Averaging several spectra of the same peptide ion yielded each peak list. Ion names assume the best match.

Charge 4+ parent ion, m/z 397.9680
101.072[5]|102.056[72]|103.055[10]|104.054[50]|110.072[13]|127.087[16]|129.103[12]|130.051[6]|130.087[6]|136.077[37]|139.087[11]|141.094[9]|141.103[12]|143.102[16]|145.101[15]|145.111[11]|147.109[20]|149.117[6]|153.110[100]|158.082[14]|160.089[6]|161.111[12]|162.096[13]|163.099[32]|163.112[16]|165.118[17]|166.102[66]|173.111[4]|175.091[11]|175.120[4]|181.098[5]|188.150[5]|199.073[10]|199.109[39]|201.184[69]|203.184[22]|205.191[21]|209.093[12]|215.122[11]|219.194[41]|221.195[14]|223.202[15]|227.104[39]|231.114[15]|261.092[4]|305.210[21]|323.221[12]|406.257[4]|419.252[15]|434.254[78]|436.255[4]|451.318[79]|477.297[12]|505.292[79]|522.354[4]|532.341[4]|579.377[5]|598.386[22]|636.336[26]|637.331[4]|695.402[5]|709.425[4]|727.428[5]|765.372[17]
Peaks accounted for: 451.318 [y_1] | 598.386 [y_2] | 727.428 [y_3] | 434.254 [b_1] | 505.292 [b_2] | 636.336 [b_3] | 765.372 [b_4] | 709.425 [y_3-H2O] | 406.257 [a_1] | 477.297 [a_2] | 102.056 [Imm-E] | 104.054 [Imm-M] | 305.210 [intact tag] | 637.331 [b_3 M+1]
Matches: {"(+304.21)-EAMEPEFK(+304.21)": "99%"}
Modifications: an iTRAQ 8-plex tag on the N-terminus and an iTRAQ 8-plex tag on K8
Molecular formula: C57[13C]14H113N15[15N]2O21S
Monoisotopic mass: 1587.8428 Da
Matched intensity: 35%
Backbone bonds with an ion: 7 of 7
From protein: Serine hydroxymethyltransferase (glyA, P0A825)
Protein's organism: Escherichia coli

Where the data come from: Species sampled: Escherichia coli. Fragmented using HCD.